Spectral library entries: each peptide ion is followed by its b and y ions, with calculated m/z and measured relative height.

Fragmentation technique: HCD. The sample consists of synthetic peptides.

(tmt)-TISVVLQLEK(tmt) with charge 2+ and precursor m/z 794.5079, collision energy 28
m/z 331.218, abundance 50.98, assignment b1;
m/z 376.276, abundance 75.98, assignment y1;
m/z 444.302, abundance 77.00, assignment b2;
m/z 505.318, abundance 36.01, assignment y2;
m/z 531.334, abundance 52.98, assignment b3;
m/z 618.402, abundance 47.00, assignment y3;
m/z 630.402, abundance 64.99, assignment b4;
m/z 729.471, abundance 100.00, assignment b5;
m/z 746.461, abundance 43.99, assignment y4;
m/z 842.555, abundance 50.98, assignment b6;
m/z 859.545, abundance 89.01, assignment y5;
m/z 958.613, abundance 79.00, assignment y6;
m/z 970.613, abundance 28.00, assignment b7;
m/z 1057.682, abundance 28.00, assignment y7;
m/z 1083.698, abundance 24.00, assignment b8;
m/z 1144.714, abundance 60.01, assignment y8;
m/z 1212.740, abundance 47.00, assignment b9;
m/z 1257.798, abundance 33.01, assignment y9

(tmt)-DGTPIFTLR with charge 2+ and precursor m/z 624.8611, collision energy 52
m/z 175.119, abundance 79.98, assignment y1;
m/z 288.203, abundance 12.00, assignment y2;
m/z 345.197, abundance 32.01, assignment b1;
m/z 389.251, abundance 6.00, assignment y3;
m/z 402.219, abundance 28.00, assignment b2;
m/z 503.266, abundance 100.00, assignment b3;
m/z 536.319, abundance 6.00, assignment y4;
m/z 600.319, abundance 6.00, assignment b4;
m/z 649.403, abundance 1.00, assignment y5;
m/z 713.403, abundance 17.00, assignment b5;
m/z 746.456, abundance 4.00, assignment y6;
m/z 904.525, abundance 5.00, assignment y8

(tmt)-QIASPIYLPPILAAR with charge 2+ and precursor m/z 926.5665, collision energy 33
m/z 175.119, abundance 18.99, assignment y1;
m/z 246.156, abundance 3.00, assignment y2;
m/z 317.193, abundance 5.00, assignment y3;
m/z 358.229, abundance 100.00, assignment b1;
m/z 430.277, abundance 5.00, assignment y4;
m/z 471.313, abundance 70.02, assignment b2;
m/z 542.350, abundance 75.00, assignment b3;
m/z 543.361, abundance 9.00, assignment y5;
m/z 612.379, abundance 2.00, assignment y11++;
m/z 629.382, abundance 99.02, assignment b4;
m/z 640.414, abundance 6.00, assignment y6;
m/z 726.435, abundance 1.00, assignment b5;
m/z 737.467, abundance 66.99, assignment y7;
m/z 839.519, abundance 18.99, assignment b6;
m/z 850.551, abundance 13.00, assignment y8;
m/z 1002.582, abundance 28.00, assignment b7;
m/z 1013.614, abundance 13.00, assignment y9;
m/z 1115.666, abundance 38.99, assignment b8;
m/z 1126.698, abundance 4.00, assignment y10;
m/z 1223.751, abundance 58.01, assignment y11;
m/z 1310.783, abundance 26.00, assignment y12;
m/z 1381.820, abundance 30.00, assignment y13;
m/z 1494.904, abundance 17.00, assignment y14

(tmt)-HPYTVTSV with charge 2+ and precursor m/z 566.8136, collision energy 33
m/z 118.086, abundance 8.22, assignment y1;
m/z 205.118, abundance 58.89, assignment y2;
m/z 306.166, abundance 23.29, assignment y3;
m/z 364.700, abundance 97.27, assignment b4++;
m/z 367.229, abundance 100.00, assignment b1;
m/z 405.234, abundance 43.85, assignment y4;
m/z 414.234, abundance 34.25, assignment b5++;
m/z 464.282, abundance 4.11, assignment b2;
m/z 464.758, abundance 19.18, assignment b6++;
m/z 508.274, abundance 8.22, assignment b7++;
m/z 627.345, abundance 34.25, assignment b3;
m/z 728.393, abundance 50.68, assignment b4;
m/z 827.461, abundance 41.09, assignment b5;
m/z 928.509, abundance 13.70, assignment b6;
m/z 1015.541, abundance 1.37, assignment b7

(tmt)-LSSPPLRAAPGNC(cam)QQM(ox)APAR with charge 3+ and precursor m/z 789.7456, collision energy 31
m/z 175.119, abundance 30.00, assignment y1;
m/z 343.209, abundance 16.66, assignment y3;
m/z 343.254, abundance 46.66, assignment b1;
m/z 414.246, abundance 16.66, assignment y4;
m/z 430.286, abundance 23.33, assignment b2;
m/z 490.808, abundance 36.67, assignment b7++;
m/z 517.318, abundance 46.66, assignment b3;
m/z 526.327, abundance 10.00, assignment b8++;
m/z 561.845, abundance 43.33, assignment b9++;
m/z 623.277, abundance 39.99, assignment y11++;
m/z 638.882, abundance 3.33, assignment b11++;
m/z 658.795, abundance 6.67, assignment y12++;
m/z 695.904, abundance 16.66, assignment b12++;
m/z 775.919, abundance 10.00, assignment b13++;
m/z 817.398, abundance 3.33, assignment y7;
m/z 824.508, abundance 10.00, assignment b6;
m/z 839.948, abundance 20.00, assignment b14++;
m/z 903.978, abundance 30.00, assignment b15++;
m/z 925.959, abundance 33.33, assignment y17++;
m/z 969.475, abundance 23.33, assignment y18++;
m/z 977.495, abundance 20.00, assignment b16++;
m/z 1013.014, abundance 100.00, assignment b17++;
m/z 1061.540, abundance 3.33, assignment b18++;
m/z 1097.059, abundance 20.00, assignment b19++;
m/z 1122.683, abundance 6.67, assignment b9;
m/z 1148.494, abundance 6.67, assignment y10;
m/z 1245.546, abundance 36.67, assignment y11;
m/z 1316.583, abundance 10.00, assignment y12;
m/z 1387.620, abundance 10.00, assignment y13

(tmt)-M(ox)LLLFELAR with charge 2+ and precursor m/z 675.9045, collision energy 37
m/z 175.119, abundance 100.00, assignment y1;
m/z 246.156, abundance 10.00, assignment y2;
m/z 359.240, abundance 52.00, assignment y3;
m/z 377.206, abundance 18.99, assignment b1;
m/z 488.283, abundance 7.00, assignment y4;
m/z 490.290, abundance 10.00, assignment b2;
m/z 603.374, abundance 16.00, assignment b3;
m/z 635.351, abundance 18.99, assignment y5;
m/z 716.458, abundance 27.00, assignment b4;
m/z 748.435, abundance 28.00, assignment y6;
m/z 861.519, abundance 32.01, assignment y7;
m/z 863.526, abundance 14.00, assignment b5;
m/z 974.603, abundance 41.99, assignment y8;
m/z 992.569, abundance 18.01, assignment b6;
m/z 1105.653, abundance 4.00, assignment b7;
m/z 1176.690, abundance 2.00, assignment b8

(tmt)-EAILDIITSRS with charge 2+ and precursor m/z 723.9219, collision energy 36
m/z 262.151, abundance 3.00, assignment y2;
m/z 349.183, abundance 4.00, assignment y3;
m/z 359.213, abundance 21.00, assignment b1;
m/z 430.250, abundance 18.99, assignment b2;
m/z 450.231, abundance 5.00, assignment y4;
m/z 543.334, abundance 23.00, assignment b3;
m/z 563.315, abundance 5.00, assignment y5;
m/z 656.418, abundance 11.00, assignment b4;
m/z 671.401, abundance 15.00, assignment b10++;
m/z 676.399, abundance 66.02, assignment y6;
m/z 771.445, abundance 100.00, assignment b5;
m/z 791.426, abundance 10.00, assignment y7;
m/z 884.529, abundance 34.01, assignment b6;
m/z 904.510, abundance 16.00, assignment y8;
m/z 997.613, abundance 12.00, assignment b7;
m/z 1017.594, abundance 9.00, assignment y9;
m/z 1088.631, abundance 21.00, assignment y10;
m/z 1098.661, abundance 3.00, assignment b8;
m/z 1185.693, abundance 2.00, assignment b9

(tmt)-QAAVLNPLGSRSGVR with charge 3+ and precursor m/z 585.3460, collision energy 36
m/z 175.119, abundance 62.50, assignment y1;
m/z 274.187, abundance 1.25, assignment y2;
m/z 287.675, abundance 1.25, assignment y5++;
m/z 331.209, abundance 3.75, assignment y3;
m/z 358.229, abundance 27.49, assignment b1;
m/z 359.701, abundance 3.75, assignment y7++;
m/z 416.243, abundance 1.25, assignment y8++;
m/z 418.241, abundance 11.25, assignment y4;
m/z 429.266, abundance 20.00, assignment b2;
m/z 464.770, abundance 26.25, assignment y9++;
m/z 500.303, abundance 53.76, assignment b3;
m/z 521.791, abundance 10.00, assignment y10++;
m/z 574.342, abundance 3.75, assignment y5;
m/z 578.333, abundance 10.00, assignment y11++;
m/z 599.371, abundance 100.00, assignment b4;
m/z 627.867, abundance 8.75, assignment y12++;
m/z 661.374, abundance 2.50, assignment y6;
m/z 663.386, abundance 20.00, assignment y13++;
m/z 668.899, abundance 5.00, assignment b11++;
m/z 698.905, abundance 47.51, assignment y14++;
m/z 712.456, abundance 43.75, assignment b5;
m/z 718.395, abundance 10.00, assignment y7;
m/z 740.925, abundance 12.50, assignment b13++;
m/z 790.460, abundance 32.50, assignment b14++;
m/z 826.498, abundance 54.98, assignment b6;
m/z 831.480, abundance 3.75, assignment y8;
m/z 928.532, abundance 17.50, assignment y9;
m/z 1042.575, abundance 5.00, assignment y10;
m/z 1155.659, abundance 3.75, assignment y11;
m/z 1396.802, abundance 2.50, assignment y14